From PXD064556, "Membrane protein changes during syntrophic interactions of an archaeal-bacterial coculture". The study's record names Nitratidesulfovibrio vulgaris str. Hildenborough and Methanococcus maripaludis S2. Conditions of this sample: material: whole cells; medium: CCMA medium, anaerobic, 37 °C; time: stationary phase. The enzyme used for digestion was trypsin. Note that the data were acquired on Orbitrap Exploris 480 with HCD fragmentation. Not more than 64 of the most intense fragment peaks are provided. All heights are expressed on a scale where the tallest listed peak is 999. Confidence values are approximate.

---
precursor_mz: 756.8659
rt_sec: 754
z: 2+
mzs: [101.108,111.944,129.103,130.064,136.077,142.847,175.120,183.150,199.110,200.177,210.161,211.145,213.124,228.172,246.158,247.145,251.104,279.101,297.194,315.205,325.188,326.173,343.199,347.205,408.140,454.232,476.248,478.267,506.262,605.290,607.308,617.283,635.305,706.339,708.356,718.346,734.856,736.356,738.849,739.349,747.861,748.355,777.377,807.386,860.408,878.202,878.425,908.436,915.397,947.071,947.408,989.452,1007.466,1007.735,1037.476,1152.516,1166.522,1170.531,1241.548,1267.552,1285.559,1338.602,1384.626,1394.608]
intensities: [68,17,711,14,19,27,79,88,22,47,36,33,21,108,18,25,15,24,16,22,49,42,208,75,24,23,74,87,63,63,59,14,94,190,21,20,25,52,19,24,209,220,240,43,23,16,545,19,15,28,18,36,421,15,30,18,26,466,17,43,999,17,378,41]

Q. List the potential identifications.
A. KVDYETATEETAR
ID confidence: 0.99

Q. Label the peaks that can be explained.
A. 101.108 = a1 | 136.077 = Y immonium | 175.120 = y1 | 200.177 = a2 | 210.161 = b2-H2O | 211.145 = b2-NH3 | 228.172 = b2 | 246.158 = y2 | 251.104 = internal DY-CO | 279.101 = internal DY | 315.205 = a3 | 325.188 = b3-H2O | 326.173 = b3-NH3 | 343.199 = b3 | 347.205 = y3 | 408.140 = internal DYE | 476.248 = y4 | 478.267 = a4 | 506.262 = b4 | 605.290 = y5 | 607.308 = a5 | 635.305 = b5 | 706.339 = y6 | 708.356 = a6 | 718.346 = b6-H2O | 736.356 = b6 | 747.861 = precursor-H2O++ | 748.355 = precursor-NH3++ | 777.377 = y7 | 807.386 = b7 | 860.408 = y8-H2O | 878.425 = y8 | 908.436 = b8 | 989.452 = y9-H2O | 1007.466 = y9 | 1037.476 = b9 | 1152.516 = y10-H2O | 1166.522 = b10 | 1170.531 = y10 | 1285.559 = y11 | 1338.602 = b12 | 1384.626 = y12

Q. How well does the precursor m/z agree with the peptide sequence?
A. Error +4.5 ppm vs. calculated m/z 756.8625.

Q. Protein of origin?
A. Tungsten-containing formylmethanofuran dehydrogenase 2 subunit B (fwdB, Q6LWL8, Methanococcus maripaludis), residues 66 to 78.

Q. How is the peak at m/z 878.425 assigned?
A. m/z 878.425: y8, the last 8 residues (TATEETAR), charge 1+.